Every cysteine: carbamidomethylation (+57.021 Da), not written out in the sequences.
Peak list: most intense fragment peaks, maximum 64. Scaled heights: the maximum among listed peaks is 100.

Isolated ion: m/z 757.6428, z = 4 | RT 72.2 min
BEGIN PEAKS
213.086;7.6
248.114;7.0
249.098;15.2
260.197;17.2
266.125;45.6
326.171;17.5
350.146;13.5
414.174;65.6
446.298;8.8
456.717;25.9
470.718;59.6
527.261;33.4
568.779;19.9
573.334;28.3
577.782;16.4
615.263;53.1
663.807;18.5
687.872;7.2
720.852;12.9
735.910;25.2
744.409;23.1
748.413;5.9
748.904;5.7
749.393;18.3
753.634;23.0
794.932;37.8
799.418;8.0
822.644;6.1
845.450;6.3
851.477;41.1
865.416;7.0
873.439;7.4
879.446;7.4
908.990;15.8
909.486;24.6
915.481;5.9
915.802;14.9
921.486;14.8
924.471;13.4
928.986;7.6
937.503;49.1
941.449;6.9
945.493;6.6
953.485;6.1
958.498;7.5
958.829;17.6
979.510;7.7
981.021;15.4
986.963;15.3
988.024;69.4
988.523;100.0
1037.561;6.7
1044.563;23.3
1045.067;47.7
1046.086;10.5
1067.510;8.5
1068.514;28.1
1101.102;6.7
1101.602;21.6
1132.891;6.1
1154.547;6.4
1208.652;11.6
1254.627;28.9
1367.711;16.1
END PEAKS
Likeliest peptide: HQPDHPDLLTGDLTLNDIMTRVNAGRK, fairly confident, 90%
Modified residues: none
Molecular formula: C128H211N41O42S
Precursor error: +2.1 ppm
Intensity explained: 67%
Protein match: Nuclear factor related to kappa-B-binding protein (NFRKB, Q6P4R8)
Location: 270-296
Taxon: Homo sapiens
Measured neutral mass: 3026.542 Da
Marked peaks: 573.334 -> y10++, 687.872 -> y12++ +ND, 744.409 -> y13++ +L, 794.932 -> y14++ +T, 851.477 -> y15++ +L, 908.990 -> y16++ +D, 937.503 -> y17++ +G, 988.024 -> y18++ +T, 1044.563 -> y19++ +L, 1101.102 -> y20++ +L, 921.486 -> y25+++, 266.125 -> b2 +HQ, 615.263 -> b5 +PDH, 414.174 -> b7++ +PD, 470.718 -> b8++ +L, 527.261 -> b9++ +L, 1154.547 -> b10 +T, 577.782 -> b10++, 663.807 -> b12++ +GD, 928.986 -> y17-NH3++, 979.510 -> y18-NH3++, 248.114 -> b2-H2O, 249.098 -> b2-NH3, 568.779 -> b10-H2O++, 213.086 -> PD internal, 326.171 -> PDL internal, 350.146 -> PDH internal, 909.486 -> y16++ isotope, 988.523 -> y18++ isotope, 1045.067 -> y19++ isotope

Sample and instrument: Source species: Homo sapiens. Sample conditions: strain: U2OS; treatment: hydroxyurea; time: 2 h; extract: His10-SUMO-2 conjugate purification (denaturing). Peptides were generated by digestion with trypsin. For these spectra the fragmentation method was HCD.